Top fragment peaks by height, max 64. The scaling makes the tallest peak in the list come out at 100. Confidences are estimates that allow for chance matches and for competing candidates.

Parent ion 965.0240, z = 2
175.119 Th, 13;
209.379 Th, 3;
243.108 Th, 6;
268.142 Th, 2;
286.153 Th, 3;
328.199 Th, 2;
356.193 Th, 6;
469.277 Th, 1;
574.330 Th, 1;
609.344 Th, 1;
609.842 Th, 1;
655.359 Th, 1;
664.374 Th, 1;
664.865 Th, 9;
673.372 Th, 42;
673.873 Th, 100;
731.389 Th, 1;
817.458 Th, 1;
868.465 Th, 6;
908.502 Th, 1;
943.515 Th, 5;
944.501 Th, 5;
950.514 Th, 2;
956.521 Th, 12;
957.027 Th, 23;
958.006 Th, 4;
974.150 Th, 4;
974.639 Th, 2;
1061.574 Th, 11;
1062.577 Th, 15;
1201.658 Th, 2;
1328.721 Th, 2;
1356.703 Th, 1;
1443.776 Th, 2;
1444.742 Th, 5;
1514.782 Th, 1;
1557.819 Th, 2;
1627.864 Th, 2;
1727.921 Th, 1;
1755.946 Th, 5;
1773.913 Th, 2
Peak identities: 175.119 y1; 574.330 y5; 817.458 y8; 1061.574 y10; 609.344 y11 2+; 673.372 y12 2+; 243.108 b3; 356.193 b4; 469.277 b5; 868.465 b8; 286.153 y2-NH3; 328.199 a4; 609.842 y11 2+ M+1
Assignment: GGQLIDQRPFGSVGTIQR - very high, 99%
Elemental formula: C83H137N27O26 | Calculated monoisotopic mass: 1928.0228 Da | Mass error: +5.5 ppm | Share of listed intensity explained: 31% | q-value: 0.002

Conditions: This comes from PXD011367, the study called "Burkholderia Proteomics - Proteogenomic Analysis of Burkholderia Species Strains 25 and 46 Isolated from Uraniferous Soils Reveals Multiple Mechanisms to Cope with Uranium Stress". Sampled organism(s): Burkholderia sp. H5.7(2011). Conditions of this sample: strain: SRS-46; genome: SAMN08567954; material: cells; treatment: uranyl nitrate; dose: 1000 µM uranium; time: 1 day; medium: 4 M medium with 0.04% yeast extract. Protease for the digest: trypsin. For these measurements the instrument was Q Exactive.